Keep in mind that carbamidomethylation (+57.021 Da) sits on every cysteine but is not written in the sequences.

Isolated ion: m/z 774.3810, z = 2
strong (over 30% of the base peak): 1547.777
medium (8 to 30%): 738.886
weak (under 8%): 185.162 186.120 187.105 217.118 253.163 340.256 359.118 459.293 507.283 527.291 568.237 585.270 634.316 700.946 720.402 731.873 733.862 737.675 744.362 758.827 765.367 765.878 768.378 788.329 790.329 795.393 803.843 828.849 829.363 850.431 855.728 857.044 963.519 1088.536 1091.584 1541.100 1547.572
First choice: MSKARFEIGDHEK
Probability correct: 60%
Competing matches: n/a
Fragment ions: {"585.270": "y5", "850.431": "b7", "963.519": "b8", "568.237": "y5-NH3", "765.367": "precursor-H2O++", "765.878": "precursor-NH3++"}

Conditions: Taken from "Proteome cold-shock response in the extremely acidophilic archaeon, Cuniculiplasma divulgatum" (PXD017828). The sample material stems from Cuniculiplasma divulgatum. The study asks how the acidophilic archaeon Cuniculiplasma divulgatum responds to a short cold shock. Triplicate exponential cultures grown at 37 °C were split; one half was placed at 0 °C for 3 h while the other half stayed at 37 °C, and intracellular proteomes were compared by label-free quantification. Proteolysis was carried out with trypsin.